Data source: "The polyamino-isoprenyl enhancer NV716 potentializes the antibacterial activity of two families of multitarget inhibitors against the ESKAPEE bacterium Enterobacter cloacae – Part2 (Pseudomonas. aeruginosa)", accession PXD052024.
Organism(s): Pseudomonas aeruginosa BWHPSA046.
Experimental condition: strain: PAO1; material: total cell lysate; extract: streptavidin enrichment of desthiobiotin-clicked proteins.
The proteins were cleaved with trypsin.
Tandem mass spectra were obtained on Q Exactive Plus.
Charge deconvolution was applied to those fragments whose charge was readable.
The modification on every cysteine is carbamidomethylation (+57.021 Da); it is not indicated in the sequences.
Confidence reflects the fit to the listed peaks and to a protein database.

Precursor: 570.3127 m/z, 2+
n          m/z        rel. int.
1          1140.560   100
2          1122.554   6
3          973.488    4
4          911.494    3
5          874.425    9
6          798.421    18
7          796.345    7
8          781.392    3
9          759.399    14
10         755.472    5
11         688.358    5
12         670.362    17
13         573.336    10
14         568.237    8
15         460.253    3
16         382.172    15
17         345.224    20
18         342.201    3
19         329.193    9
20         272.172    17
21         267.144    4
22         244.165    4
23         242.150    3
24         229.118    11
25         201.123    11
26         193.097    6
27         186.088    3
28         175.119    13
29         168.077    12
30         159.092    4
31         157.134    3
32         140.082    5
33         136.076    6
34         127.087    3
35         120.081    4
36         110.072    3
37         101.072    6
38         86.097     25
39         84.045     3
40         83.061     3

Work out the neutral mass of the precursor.
1138.611 Da, i.e. (m/z − 1.00728) × 2.

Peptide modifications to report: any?
No reportable modification.

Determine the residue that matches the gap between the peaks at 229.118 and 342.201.
The residue mass of leucine or isoleucine (L/I) is 113.084, which matches the gap of 113.083.

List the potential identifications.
{"DLLQVNQPGR": "near certain, 99%"}

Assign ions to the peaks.
84.045 -> imm Q-17, 86.097 -> imm L/I, 101.072 -> imm Q, 175.119 -> y1, 201.123 -> a2, 229.118 -> b2, 329.193 -> y3, 342.201 -> b3, 670.362 -> y6, 781.392 -> y7-17, 798.421 -> y7

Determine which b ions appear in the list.
b2 and b3.

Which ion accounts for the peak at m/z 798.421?
The annotation at m/z 798.421 is y7, which stands for the last 7 residues (QVNQPGR), charge 1+.